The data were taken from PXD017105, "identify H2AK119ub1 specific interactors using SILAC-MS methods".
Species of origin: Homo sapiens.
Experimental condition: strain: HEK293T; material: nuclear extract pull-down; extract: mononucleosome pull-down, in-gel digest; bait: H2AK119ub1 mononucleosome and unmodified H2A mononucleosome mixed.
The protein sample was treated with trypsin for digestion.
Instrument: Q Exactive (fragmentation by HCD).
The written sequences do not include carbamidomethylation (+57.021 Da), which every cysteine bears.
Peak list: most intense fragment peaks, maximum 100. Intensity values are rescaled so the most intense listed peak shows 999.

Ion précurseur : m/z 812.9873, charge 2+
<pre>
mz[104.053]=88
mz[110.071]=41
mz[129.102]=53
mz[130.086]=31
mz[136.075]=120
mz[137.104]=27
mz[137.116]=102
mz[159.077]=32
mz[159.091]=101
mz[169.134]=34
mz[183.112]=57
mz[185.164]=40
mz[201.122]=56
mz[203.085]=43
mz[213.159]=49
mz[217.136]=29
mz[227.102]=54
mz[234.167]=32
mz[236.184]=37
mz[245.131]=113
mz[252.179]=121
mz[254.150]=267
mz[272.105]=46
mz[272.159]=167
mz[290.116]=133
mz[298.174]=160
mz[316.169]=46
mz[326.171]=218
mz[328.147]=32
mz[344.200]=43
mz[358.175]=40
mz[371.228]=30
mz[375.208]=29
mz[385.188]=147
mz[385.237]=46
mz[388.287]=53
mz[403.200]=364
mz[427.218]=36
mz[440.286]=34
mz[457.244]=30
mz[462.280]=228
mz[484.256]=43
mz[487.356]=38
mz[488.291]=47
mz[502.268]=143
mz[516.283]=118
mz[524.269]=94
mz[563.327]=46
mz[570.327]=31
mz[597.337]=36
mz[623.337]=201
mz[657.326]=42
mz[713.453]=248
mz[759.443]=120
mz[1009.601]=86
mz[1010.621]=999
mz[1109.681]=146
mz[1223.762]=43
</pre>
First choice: LSAMLVPVTPEVK(+8)PK(+8) (99%)
Modifications: a heavy SILAC label on K13 and a heavy SILAC label on K15 | Molecular formula: C62[13C]12H129N13[15N]4O20S | Calculated mass: 1623.9604 Da | Mass error: -0.2 ppm | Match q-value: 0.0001 | From protein: High mobility group nucleosome-binding domain-containing protein 5 (HMGN5, P82970) | Measured neutral mass: 1623.960 Da
Interpreted peaks:
imm. M: 104.053
y1-18: 137.116
SA internal: 159.077
b2-18: 183.112
LV-28 internal: 185.164
b2: 201.122
AM internal: 203.085
LV internal: 213.159
ML-28 internal: 217.136
PE internal: 227.102
y2-18: 234.167
VK(+8) internal: 236.184
ML internal: 245.131
y2: 252.179
b3-18: 254.150
SAM-18 internal: 272.105
b3: 272.159
SAM internal: 290.116
PVT internal: 298.174
AML internal: 316.169
PEV internal: 326.171
TPE internal: 328.147
MLV internal: 344.200
a4: 375.208
b4-18: 385.188
y3: 388.287
b4: 403.200
VTPE internal: 427.218
PEVK(+8) internal: 462.280
y4: 487.356
a5: 488.291
b5: 516.283
PVTPE internal: 524.269
b6-18: 597.337
PVTPEV internal: 623.337
y6: 713.453
y9: 1010.621
y10: 1109.681